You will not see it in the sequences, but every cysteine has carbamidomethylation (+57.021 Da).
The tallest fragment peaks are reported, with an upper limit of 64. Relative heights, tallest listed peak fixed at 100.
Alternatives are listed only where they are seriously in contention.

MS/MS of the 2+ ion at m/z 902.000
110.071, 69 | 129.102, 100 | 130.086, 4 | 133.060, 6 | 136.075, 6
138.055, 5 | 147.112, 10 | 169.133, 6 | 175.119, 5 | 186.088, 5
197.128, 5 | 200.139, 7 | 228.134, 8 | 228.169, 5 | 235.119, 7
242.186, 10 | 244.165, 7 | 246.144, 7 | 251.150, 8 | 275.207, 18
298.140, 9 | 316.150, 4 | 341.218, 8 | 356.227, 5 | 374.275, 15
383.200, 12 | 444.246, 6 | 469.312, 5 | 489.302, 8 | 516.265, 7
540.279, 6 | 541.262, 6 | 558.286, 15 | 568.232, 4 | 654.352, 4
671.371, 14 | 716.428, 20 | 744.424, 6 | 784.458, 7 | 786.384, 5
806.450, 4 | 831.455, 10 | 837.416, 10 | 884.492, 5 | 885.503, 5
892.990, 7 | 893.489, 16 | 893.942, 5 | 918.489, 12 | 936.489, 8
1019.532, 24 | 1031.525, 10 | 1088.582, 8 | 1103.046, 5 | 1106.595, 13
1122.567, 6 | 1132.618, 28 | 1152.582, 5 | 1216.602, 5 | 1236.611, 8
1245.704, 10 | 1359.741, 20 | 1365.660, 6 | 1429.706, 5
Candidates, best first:
1) DSLKNILTSN(deam)NIDVKK - very strong
Modified residues: deamidation on N10
Chemical formula: C77H135N21O28
Calculated mass: 1801.9785 Da
Share of listed intensity explained: 62%
Bond coverage: 12 of 15
Source protein: Apolipoprotein D (APOD, P05090)
Residues whose order the peaks leave open: D1-L3, N11-I12
Peak labels:
129.102 → y1-H2O
130.086 → y1-NH3
147.112 → y1
200.139 → internal-NI-CO
228.134 → internal-NI
228.169 → internal-VK
242.186 → internal-LK
275.207 → y2
298.140 → b3-H2O
316.150 → b3
341.218 → internal-NIL
356.227 → internal-LKN
374.275 → y3
444.246 → b4
469.312 → internal-LKNI
489.302 → y4
540.279 → b5-H2O
541.262 → b5-NH3
558.286 → b5
671.371 → b6
716.428 → y6
744.424 → y13++
784.458 → b7
831.455 → y7
885.503 → b8
892.990 → precursor-H2O++
893.489 → precursor-NH3++
918.489 → y8
1019.532 → y9
1132.618 → y10
1245.704 → y11
1359.741 → y12
1429.706 → b13

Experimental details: The sample comes from Homo sapiens. Sample conditions: material: urine; clinical group: healthy; extract: protein fraction (ultrafiltration retentate, digested); fraction: fraction 6; method: LC-MS/MS, Q Exactive. Precursor fragmentation: HCD.